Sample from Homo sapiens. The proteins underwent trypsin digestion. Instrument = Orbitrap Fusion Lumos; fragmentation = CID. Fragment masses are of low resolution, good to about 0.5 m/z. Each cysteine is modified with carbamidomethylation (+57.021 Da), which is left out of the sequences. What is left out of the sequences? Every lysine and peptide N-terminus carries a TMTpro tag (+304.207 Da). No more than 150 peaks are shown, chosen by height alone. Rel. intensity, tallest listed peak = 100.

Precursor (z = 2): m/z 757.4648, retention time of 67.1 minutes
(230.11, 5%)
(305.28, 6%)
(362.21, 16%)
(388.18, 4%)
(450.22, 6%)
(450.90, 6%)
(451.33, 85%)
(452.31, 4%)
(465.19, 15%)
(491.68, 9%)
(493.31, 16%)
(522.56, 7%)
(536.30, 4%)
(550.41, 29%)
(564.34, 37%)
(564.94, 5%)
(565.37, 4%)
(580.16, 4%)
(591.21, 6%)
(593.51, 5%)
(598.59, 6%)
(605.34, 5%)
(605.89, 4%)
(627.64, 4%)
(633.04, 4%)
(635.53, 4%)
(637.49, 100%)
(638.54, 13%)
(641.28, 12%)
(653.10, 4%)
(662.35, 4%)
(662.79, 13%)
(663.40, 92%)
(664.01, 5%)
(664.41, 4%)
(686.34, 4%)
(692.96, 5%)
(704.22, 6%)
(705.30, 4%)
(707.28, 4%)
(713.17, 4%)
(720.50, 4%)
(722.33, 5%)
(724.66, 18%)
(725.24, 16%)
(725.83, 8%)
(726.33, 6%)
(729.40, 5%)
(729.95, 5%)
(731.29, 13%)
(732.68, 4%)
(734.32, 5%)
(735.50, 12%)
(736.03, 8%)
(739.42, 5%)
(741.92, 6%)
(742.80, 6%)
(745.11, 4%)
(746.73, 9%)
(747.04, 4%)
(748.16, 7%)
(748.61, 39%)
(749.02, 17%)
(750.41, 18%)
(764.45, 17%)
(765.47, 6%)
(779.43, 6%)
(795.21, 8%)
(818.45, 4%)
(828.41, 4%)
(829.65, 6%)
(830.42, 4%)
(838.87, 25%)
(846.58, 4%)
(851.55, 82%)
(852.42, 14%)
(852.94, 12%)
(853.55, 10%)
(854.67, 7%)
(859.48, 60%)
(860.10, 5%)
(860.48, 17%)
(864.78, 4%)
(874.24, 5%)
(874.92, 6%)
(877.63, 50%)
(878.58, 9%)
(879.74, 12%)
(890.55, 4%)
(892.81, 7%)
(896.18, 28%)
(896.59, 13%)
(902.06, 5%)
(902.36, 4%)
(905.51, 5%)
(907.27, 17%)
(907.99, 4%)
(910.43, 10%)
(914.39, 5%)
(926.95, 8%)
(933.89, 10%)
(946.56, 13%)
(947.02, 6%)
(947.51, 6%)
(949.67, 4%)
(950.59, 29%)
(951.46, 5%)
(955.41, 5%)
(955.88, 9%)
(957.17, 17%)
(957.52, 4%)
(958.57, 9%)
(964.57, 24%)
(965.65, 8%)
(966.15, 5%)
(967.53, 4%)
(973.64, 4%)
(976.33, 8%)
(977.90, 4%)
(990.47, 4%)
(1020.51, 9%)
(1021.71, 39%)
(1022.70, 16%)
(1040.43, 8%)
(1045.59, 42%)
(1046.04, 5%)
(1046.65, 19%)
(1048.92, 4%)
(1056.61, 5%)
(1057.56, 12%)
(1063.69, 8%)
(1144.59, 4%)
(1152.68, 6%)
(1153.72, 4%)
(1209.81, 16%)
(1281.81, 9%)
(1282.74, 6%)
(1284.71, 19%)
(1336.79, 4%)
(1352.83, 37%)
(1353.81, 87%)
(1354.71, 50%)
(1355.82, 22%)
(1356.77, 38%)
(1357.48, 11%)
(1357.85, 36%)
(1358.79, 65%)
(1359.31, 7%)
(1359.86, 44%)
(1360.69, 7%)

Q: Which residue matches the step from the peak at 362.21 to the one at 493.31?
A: The difference is 131.10, which corresponds to methionine (M), residue mass 131.04.

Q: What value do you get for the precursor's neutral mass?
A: 1512.915 Da = 2 × (m/z − 1.00728).

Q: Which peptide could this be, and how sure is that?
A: GMAVTISVK
Assignment confidence: secure, 99%

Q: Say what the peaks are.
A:
451.33: y1
550.41: y2
637.49: y3
750.41: y4
851.55: y5
950.59: y6
1021.71: y7
1152.68: y8
362.21: b1
493.31: b2
564.34: b3
663.40: b4
764.45: b5
877.63: b6
964.57: b7
1063.69: b8
859.48: b6-18
946.56: b7-18
1045.59: b8-18
536.30: a3
748.61: parent-18^2
452.31: y1 isotope
638.54: y3 isotope
765.47: b5 isotope
852.42: y5 isotope
878.58: b6 isotope
951.46: y6 isotope
965.65: b7 isotope
1022.70: y7 isotope
1153.72: y8 isotope

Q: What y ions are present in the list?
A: y1, y2, y3, y4, y5, y6, y7 and y8.

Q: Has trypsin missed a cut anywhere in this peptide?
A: The peptide contains none.

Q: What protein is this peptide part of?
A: Interleukin-18 (IL18, Q14116), residues 95 to 103.